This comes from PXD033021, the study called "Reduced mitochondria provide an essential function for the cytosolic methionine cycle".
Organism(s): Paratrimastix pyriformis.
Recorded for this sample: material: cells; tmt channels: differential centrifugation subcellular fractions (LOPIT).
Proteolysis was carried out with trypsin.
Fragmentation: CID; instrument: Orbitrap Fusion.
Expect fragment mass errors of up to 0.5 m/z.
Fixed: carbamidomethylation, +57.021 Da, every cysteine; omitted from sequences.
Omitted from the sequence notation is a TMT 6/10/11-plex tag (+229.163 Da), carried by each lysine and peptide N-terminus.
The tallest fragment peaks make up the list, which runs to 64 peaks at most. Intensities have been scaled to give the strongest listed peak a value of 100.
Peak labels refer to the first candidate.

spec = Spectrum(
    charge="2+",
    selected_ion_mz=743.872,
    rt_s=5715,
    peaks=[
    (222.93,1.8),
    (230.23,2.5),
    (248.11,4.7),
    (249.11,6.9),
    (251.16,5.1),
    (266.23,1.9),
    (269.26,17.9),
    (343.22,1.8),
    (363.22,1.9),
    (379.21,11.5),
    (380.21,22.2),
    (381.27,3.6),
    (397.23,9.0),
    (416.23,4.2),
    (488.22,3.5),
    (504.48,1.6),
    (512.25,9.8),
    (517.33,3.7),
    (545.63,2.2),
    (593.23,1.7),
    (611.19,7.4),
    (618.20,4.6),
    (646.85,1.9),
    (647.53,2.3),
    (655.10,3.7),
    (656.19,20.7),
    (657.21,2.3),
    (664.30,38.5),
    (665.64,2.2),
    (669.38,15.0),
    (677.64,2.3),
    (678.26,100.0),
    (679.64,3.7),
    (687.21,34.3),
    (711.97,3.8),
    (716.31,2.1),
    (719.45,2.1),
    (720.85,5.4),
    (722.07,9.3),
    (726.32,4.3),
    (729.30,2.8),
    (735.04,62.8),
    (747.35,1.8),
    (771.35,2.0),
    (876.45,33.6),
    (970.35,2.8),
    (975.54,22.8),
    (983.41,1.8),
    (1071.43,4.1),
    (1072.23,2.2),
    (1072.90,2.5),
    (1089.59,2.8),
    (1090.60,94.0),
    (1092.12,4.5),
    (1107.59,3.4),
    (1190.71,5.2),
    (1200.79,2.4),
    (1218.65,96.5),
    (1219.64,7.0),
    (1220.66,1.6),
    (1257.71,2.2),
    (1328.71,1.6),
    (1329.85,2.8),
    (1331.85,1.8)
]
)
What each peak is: y2-H2O 251.16, y2 269.26, y3-H2O 379.21, y3-NH3 380.21, y3-NH3 M+1 381.27, y3 397.23, b1 416.23, y4 512.25, b2 517.33, y5 611.19, b9-H2O 2+ 669.38, b9 2+ 678.26, a4 719.45, b4-H2O 729.30, precursor-H2O 2+ 735.04, b5 876.45, y8 970.35, b6 975.54, y9 1071.43, y9 M+1 1072.23, b7 1090.60, b8 1218.65, b8 M+1 1219.64
Rank 1: WTTEEVDQHL
Confidence: near certain
Close rivals: none close
Calculated monoisotopic mass: 1485.7303 Da | Cleavages seen: 7 of 9 | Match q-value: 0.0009 | Protein: Glutamate dehydrogenase (PAPYR_6291, A0ABQ8UHX7) | Order not fixed by the main ion series: T3-E5